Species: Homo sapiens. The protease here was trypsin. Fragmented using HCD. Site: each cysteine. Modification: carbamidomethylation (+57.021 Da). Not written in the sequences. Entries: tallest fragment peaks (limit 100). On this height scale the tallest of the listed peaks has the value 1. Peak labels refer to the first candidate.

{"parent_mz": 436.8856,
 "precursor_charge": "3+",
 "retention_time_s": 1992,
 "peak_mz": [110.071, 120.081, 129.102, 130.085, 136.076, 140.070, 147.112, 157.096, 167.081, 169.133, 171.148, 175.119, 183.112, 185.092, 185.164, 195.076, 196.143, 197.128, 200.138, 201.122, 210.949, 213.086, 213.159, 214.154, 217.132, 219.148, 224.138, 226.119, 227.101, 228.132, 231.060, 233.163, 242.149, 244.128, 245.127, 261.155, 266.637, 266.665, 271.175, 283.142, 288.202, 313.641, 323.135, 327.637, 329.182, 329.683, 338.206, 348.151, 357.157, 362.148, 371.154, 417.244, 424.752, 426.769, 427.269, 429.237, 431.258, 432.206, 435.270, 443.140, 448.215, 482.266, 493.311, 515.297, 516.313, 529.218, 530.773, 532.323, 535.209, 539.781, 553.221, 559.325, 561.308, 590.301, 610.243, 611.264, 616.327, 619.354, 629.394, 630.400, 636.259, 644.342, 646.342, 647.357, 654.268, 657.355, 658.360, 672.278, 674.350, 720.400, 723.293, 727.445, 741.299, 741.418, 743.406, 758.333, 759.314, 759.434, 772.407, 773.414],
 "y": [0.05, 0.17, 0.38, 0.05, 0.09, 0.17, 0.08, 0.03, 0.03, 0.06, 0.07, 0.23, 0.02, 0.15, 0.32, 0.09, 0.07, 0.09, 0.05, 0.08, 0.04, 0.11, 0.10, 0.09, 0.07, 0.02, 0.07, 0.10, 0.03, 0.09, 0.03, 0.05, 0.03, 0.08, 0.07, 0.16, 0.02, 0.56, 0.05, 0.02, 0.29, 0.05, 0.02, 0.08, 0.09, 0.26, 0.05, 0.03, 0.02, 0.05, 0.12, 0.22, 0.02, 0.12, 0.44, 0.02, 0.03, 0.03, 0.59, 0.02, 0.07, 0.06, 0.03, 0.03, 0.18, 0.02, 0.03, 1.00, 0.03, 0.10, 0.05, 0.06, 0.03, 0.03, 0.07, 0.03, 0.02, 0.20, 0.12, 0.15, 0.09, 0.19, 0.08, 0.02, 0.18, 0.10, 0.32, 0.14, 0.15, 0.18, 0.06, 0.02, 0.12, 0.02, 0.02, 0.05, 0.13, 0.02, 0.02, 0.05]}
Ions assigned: 175.119 is y1 +R | 288.202 is y2 +L | 435.270 is y3 +F | 532.323 is y4 +P | 266.665 is y4^2 | 619.354 is y5 +S | 720.400 is y6 +T | 424.752 is y7^2 +K | 482.266 is y8^2 +D | 539.781 is y9^2 +D | 590.301 is y10^2 +T | 271.175 is y2-NH3 | 515.297 is y4-NH3 | 530.773 is y9-H2O^2 | 213.086 is b2-H2O | 443.140 is b4-H2O | 672.278 is b6-H2O | 759.314 is b7-H2O | 432.206 is int. DKTS | 120.081 is imm(F)
Best match: ETDDKTSPFLR
Assignment confidence: firm
PTMs: none; Formula: C56H89N15O21; Calculated mass: 1307.6357 Da; Matched intensity: 37%; Backbone bonds with an ion: 10 of 10; Protein's organism: Homo sapiens; Measured neutral mass: 1307.635 Da; Order not shown by the fragments: none